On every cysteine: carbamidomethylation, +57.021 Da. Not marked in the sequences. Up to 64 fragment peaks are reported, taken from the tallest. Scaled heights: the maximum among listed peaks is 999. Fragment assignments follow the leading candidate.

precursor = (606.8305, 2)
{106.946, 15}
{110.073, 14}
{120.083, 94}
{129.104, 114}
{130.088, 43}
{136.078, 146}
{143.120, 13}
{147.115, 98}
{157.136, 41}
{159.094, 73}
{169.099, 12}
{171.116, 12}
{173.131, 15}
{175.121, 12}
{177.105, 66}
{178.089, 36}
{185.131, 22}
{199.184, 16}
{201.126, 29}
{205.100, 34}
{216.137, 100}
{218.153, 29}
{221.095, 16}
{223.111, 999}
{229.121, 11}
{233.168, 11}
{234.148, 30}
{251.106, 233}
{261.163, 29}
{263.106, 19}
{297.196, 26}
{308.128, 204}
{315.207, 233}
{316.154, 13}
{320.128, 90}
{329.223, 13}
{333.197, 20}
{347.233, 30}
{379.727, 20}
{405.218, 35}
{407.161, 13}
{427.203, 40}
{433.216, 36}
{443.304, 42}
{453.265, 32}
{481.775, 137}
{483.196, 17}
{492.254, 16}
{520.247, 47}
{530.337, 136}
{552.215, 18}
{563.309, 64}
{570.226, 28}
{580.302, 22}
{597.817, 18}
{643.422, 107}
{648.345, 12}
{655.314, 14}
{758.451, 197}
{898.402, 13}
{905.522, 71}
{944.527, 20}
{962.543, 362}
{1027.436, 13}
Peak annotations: 147.12 is y1 +K | 218.15 is y2 +A | 315.21 is y3 +P | 443.30 is y4 +K | 530.34 is y5 +S | 643.42 is y6 +I | 758.45 is y7 +D | 379.73 is y7^2 | 905.52 is y8 +F | 453.27 is y8^2 | 962.54 is y9 +G | 481.78 is y9^2 | 563.31 is y10^2 +Y | 251.11 is b2 +SY | 308.13 is b3 +G | 570.23 is b5 +FD | 129.10 is y1-H2O | 130.09 is y1-NH3 | 201.13 is y2-NH3 | 297.20 is y3-H2O | 944.53 is y9-H2O | 552.22 is b5-H2O | 223.11 is a2 | 597.82 is parent-H2O^2 | 169.10 is PA internal | 177.11 is GF-CO internal | 205.10 is GF internal | 216.14 is SK internal | 221.10 is YG internal | 229.12 is DI internal | 263.11 is FD internal | 316.15 is DIS internal | 320.13 is GFD internal | 329.22 is ISK internal | 433.22 is GFDI internal | 483.20 is YGFD internal | 120.08 is imm(F) | 136.08 is imm(Y)
Ranked matches:
* SYGFDISKPAK	very likely, 90%
Error: +22.9 ppm; Organism: Carnobacterium divergens; Order not fixed by the main ion series: none

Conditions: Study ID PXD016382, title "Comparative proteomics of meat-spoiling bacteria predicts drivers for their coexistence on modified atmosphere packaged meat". The peptides result from digestion with trypsin. Mass spectrometer Q Exactive HF-X, fragmentation HCD.